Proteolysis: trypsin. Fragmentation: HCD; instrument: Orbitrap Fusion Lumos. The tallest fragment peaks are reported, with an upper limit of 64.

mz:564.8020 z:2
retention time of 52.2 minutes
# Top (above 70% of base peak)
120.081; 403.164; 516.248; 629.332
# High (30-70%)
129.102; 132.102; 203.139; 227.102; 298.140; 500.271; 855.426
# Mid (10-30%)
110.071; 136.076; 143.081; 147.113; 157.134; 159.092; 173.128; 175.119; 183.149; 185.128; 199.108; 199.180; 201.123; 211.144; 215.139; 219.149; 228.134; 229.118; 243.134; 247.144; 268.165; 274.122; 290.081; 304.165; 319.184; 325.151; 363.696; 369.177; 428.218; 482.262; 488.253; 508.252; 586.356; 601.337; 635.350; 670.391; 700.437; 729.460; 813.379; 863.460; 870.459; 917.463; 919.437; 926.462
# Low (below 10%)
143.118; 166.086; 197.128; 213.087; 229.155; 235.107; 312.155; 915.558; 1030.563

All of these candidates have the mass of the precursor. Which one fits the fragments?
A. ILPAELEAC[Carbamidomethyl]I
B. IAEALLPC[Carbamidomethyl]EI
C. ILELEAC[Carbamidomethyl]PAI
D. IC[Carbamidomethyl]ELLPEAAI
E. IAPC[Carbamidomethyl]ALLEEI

D, that is, IC[Carbamidomethyl]ELLPEAAI. Number of matched b and y ions: 1 for A, 2 for B, 3 for C, 9 for D and 2 for E.

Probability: 99%
Marked peaks:
- 132.102: y1
- 185.128: y2-H2O
- 203.139: y2
- 274.122: b2
- 298.140: int. PEA
- 369.177: int. PEAA
- 403.164: b3
- 482.262: y5-H2O
- 488.253: a4
- 500.271: y5
- 516.248: b4
- 601.337: a5
- 629.332: b5
- 855.426: b7
- 926.462: b8